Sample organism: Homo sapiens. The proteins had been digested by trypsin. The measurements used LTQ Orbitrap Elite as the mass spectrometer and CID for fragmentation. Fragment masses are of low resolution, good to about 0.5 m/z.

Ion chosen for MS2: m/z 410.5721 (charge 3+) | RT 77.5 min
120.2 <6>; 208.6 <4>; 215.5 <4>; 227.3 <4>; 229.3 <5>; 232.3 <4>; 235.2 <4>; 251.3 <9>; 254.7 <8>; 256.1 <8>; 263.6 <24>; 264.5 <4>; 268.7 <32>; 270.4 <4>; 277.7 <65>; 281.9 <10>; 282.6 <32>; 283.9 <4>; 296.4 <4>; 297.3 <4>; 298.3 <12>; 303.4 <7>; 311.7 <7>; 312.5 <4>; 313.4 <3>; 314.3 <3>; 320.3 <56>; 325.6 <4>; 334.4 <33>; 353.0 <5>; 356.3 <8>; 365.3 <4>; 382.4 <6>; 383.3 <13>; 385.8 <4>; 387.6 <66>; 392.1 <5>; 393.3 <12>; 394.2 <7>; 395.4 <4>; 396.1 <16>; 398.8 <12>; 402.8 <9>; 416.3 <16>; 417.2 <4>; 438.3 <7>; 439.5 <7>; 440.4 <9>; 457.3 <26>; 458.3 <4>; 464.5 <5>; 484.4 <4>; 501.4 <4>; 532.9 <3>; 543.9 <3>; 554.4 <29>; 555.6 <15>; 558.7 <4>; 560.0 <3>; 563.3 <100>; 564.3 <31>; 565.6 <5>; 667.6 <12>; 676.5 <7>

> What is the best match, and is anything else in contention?
KQVTPLFIHF
ID confidence: firm

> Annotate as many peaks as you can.
120.2 (immonium F) | 268.7 (b5-H2O^2) | 277.7 (b5^2) | 334.4 (b6^2) | 356.3 (b3) | 387.6 (y6^2) | 398.8 (b7-H2O^2) | 416.3 (y3) | 417.2 (y3+i) | 440.4 (b4-NH3) | 457.3 (b4) | 458.3 (b4+i) | 532.9 (b9^2) | 554.4 (b5) | 563.3 (y4) | 564.3 (y4+i) | 667.6 (b6) | 676.5 (y5)

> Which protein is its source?
Aminopeptidase N (ANPEP, P15144), residues 724 to 733.

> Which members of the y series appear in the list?
y3, y4, y5 and y6.